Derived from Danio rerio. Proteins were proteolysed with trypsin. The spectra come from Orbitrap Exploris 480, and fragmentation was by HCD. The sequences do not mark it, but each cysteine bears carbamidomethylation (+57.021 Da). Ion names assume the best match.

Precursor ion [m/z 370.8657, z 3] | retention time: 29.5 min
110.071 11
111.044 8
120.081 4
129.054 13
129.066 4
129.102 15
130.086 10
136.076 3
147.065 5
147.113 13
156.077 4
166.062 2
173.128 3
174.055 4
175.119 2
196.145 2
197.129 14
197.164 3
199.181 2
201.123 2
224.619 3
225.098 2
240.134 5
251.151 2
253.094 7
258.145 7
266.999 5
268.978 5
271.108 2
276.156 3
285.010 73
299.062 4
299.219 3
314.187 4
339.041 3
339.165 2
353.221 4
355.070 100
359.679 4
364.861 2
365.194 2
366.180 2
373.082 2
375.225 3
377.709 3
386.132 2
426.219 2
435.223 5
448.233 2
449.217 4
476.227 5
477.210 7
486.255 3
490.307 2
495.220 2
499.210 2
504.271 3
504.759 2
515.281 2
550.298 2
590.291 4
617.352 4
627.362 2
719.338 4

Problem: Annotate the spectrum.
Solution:
- Imm-H, 110.07
- y1-18, 129.10
- y1-17, 130.09
- y1, 147.11
- y2-18, 258.15
- y2, 276.16
- b3-18, 339.17
- b6-18^2, 359.68
- precursor-18^3, 364.86
- precursor-17^3, 365.19
- internal IDH, 366.18
- y3, 375.23
- y6^2, 377.71
- y7-18^2, 426.22
- y7^2, 435.22
- b4-18, 476.23
- b4-17, 477.21
- y4-18, 486.26
- internal DHLE, 495.22
- y4, 504.27
- b5-17, 590.29
- y5, 617.35
- b6-17, 719.34

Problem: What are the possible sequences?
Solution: QIDHLEVEK - high

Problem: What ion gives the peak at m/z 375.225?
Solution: At m/z 375.225: y3, corresponding to the last 3 residues (VEK), charge 1+.

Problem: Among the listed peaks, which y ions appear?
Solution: y1, y2, y3, y4, y5, y6 and y7.

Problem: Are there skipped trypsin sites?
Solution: Zero missed sites.

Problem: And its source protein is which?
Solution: Major vault protein (mvp, Q6P3L0), residues 779 to 787.